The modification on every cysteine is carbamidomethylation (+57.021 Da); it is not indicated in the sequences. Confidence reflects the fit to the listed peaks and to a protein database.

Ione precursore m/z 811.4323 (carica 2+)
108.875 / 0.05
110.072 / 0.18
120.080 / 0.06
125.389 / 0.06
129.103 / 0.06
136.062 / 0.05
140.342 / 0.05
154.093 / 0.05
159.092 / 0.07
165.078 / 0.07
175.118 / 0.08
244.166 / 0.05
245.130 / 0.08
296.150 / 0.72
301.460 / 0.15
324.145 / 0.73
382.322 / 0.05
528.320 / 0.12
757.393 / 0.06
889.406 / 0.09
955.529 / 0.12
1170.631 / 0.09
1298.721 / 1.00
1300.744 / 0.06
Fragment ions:
m/z 244.17: y2 +PK
m/z 528.32: y5 +AGR
m/z 757.39: y7 +ND
m/z 955.53: y9 +VV
m/z 1298.72: y12 +PFV
m/z 324.15: b2 +HW
m/z 129.10: y1-H2O
m/z 296.15: a2
m/z 245.13: int. PF
m/z 110.07: immonium H
m/z 120.08: immonium F
m/z 159.09: immonium W
ID: HWPFVVVNDAGRPK
How sure: 90%
Modified residues: none; Formula: C76H112N22O18; Error: -1.5 ppm; Cleavages seen: 5 of 13; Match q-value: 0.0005; Observed mass: 1620.850 Da

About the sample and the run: Biological source: Sus scrofa domesticus. Enzyme used for proteolysis: trypsin. Fragmentation: HCD; instrument: Q Exactive HF.